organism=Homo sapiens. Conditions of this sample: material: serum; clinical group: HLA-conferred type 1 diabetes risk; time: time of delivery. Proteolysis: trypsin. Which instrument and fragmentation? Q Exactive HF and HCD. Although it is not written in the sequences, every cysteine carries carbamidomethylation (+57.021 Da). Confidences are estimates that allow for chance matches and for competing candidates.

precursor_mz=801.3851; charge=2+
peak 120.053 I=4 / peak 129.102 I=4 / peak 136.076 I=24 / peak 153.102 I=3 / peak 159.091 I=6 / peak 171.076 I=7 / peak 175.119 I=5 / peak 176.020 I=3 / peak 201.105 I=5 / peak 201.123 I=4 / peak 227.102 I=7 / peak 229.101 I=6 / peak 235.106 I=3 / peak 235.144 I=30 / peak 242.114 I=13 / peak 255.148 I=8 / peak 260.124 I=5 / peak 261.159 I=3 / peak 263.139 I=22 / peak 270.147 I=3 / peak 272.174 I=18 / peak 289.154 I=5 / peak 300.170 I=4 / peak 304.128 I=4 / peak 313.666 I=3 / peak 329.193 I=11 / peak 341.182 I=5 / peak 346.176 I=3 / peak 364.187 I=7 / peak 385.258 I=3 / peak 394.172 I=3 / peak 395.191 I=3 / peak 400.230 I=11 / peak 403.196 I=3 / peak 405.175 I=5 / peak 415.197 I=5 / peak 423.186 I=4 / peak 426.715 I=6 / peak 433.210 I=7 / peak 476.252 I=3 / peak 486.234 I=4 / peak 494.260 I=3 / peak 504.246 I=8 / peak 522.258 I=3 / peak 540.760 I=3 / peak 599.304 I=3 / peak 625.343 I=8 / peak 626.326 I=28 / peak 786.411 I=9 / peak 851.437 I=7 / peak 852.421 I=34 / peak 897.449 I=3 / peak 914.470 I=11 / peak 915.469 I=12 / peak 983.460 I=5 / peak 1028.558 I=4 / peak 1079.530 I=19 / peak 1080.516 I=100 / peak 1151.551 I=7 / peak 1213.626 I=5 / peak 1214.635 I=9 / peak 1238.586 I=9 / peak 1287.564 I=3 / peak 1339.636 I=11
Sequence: YVTSAPMPEPQ[+0.9840]APGR
ID confidence: 95%
Runners-up: none in contention
Mods: deamidation on Q11
Precursor mass error: +0.1 ppm
Bonds covered: 10 of 14
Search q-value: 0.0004
Measured neutral mass: 1600.756 Da
Assignments: 175.119: y1 | 329.193: y3 | 400.230: y4 | 626.326: y6 | 852.421: y8 | 426.715: y8(2+) | 983.460: y9 | 1080.516: y10 | 540.760: y10(2+) | 1151.551: y11 | 1238.586: y12 | 1339.636: y13 | 263.139: b2 | 364.187: b3 | 522.258: b5 | 346.176: b3-H2O | 433.210: b4-H2O | 504.246: b5-H2O | 235.144: a2 | 494.260: a5 | 201.105: int(PM-CO) | 201.123: int(VT) | 227.102: int(PE) | 229.101: int(PM) | 242.114: int(TSA-H2O) | 260.124: int(TSA) | 395.191: int(PQ[+0.9840]AP) | 136.076: immonium Y